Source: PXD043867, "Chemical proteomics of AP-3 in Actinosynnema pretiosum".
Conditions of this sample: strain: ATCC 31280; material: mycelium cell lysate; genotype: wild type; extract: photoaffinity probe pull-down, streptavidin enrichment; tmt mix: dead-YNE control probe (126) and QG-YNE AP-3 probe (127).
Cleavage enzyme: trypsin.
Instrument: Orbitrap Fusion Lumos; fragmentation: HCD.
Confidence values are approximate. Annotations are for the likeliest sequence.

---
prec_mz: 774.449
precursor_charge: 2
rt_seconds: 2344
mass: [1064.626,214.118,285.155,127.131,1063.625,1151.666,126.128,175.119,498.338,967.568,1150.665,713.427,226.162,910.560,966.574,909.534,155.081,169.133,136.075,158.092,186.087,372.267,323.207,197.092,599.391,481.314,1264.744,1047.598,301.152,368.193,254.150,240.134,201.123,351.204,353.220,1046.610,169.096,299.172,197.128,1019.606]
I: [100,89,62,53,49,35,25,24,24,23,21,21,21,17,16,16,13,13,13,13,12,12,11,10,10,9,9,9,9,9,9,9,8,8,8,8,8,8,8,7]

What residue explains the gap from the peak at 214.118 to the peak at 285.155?
A residue mass of 71.037, that of alanine (A), matches the observed gap of 71.037.

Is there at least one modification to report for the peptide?
No modifications to list.

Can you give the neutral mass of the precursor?
(m/z − 1.00728) × 2 = 1546.883 Da.

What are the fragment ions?
mz,ion
175.119,y1
498.338,y4
599.391,y5
713.427,y6
966.574,y9
1063.625,y10
1150.665,y11
214.118,b2
285.155,b3
158.092,y1-NH3
481.314,y4-NH3
1046.610,y10-NH3
197.092,b2-NH3
155.081,internal PG
169.133,internal PV-CO
186.087,internal NA
197.128,internal PV
201.123,internal LS
254.150,internal GPV
299.172,internal NAL
351.204,internal PGPV
368.193,internal GPVN

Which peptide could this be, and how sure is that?
- VNALSPGPVNTPLLR 0.99